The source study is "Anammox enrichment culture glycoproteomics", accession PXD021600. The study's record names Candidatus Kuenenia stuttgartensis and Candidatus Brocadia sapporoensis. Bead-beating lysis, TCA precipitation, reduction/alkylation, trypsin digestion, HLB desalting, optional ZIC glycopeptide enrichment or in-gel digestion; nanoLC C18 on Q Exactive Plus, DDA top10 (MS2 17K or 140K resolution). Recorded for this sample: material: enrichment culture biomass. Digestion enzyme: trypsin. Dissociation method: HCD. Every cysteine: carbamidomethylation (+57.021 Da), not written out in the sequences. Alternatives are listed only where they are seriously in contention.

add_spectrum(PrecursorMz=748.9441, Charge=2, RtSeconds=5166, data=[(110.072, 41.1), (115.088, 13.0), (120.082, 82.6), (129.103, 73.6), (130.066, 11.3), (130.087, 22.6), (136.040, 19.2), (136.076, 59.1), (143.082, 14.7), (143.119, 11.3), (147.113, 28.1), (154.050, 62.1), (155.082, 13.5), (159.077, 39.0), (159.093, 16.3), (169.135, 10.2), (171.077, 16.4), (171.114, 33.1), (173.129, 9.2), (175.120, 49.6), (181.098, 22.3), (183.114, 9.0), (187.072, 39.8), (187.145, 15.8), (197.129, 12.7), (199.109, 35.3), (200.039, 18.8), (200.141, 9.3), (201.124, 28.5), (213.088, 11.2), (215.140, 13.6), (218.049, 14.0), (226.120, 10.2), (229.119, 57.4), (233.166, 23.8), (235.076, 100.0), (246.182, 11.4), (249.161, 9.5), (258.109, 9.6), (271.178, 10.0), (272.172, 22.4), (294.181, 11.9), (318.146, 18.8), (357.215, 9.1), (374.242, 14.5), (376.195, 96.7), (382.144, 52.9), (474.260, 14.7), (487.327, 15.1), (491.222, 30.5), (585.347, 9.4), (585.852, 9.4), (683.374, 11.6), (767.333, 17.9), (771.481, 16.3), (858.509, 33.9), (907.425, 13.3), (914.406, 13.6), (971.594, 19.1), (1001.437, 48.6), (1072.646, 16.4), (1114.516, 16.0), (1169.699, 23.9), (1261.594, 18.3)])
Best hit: IDVPTLSGNIIQVK
Confidence in the match: 50%
Close rivals: LDVPTLSGNIIQVK (confidence 50%)
Precursor neutral mass: 1495.874 Da
Fragment annotation for the first candidate: y1-H2O 129.10, y1-NH3 130.09, y1 147.11, a2 201.12, b2 229.12, y2 246.18, y3-NH3 357.22, y3 374.24, y4 487.33, y11++ 585.35, y11++ isotope 585.85, y7 771.48, y8 858.51, y9 971.59, y10 1072.65, y11 1169.70